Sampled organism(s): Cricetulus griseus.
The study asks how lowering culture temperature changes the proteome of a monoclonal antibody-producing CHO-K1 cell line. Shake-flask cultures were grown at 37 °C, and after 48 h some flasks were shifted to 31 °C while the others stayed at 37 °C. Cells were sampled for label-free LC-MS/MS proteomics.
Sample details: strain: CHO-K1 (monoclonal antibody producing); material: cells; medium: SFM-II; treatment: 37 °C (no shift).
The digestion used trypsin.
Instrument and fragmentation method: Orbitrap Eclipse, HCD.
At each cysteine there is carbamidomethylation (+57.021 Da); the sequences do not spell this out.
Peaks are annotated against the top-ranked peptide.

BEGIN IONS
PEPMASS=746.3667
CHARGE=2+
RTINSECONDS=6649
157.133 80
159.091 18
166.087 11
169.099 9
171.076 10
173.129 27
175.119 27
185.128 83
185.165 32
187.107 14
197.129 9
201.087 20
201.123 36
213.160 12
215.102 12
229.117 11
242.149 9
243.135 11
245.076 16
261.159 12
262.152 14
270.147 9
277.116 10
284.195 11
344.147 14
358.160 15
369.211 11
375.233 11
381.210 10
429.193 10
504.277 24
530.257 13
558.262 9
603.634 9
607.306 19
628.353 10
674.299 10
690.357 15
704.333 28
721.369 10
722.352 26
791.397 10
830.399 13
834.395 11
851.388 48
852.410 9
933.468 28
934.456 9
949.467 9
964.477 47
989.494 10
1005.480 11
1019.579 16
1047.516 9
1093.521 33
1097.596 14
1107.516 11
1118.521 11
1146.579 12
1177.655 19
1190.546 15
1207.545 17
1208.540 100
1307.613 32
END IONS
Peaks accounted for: 175.12: y1; 262.15: y2; 375.23: y3; 504.28: y4; 722.35: y5; 851.39: y6; 964.48: y7; 1093.52: y8; 1208.54: y9; 1307.61: y10; 185.13: b2; 284.20: b3; 704.33: y5-H2O; 1190.55: y9-H2O; 381.21: b4-H2O; 157.13: a2; 173.13: internal IS-CO; 185.17: internal LV-CO; 187.11: internal VD-CO; 201.12: internal IS; 213.16: internal LV; 215.10: internal VD; 243.14: internal EL; 245.08: internal DE; 344.15: internal VDE; 358.16: internal DEL; 159.09: imm. W
First choice: ALVDELEW[+31.9898]EISR
Confidence: 0.85
Molecular formula: C65H102N16O24
Monoisotopic mass: 1490.7253 Da
Mass error: -4.3 ppm
Bonds covered: 10 of 11
Protein: Canopy FGF signaling regulator 2 (Cnpy2, G3HRP2)
Observed mass: 1490.719 Da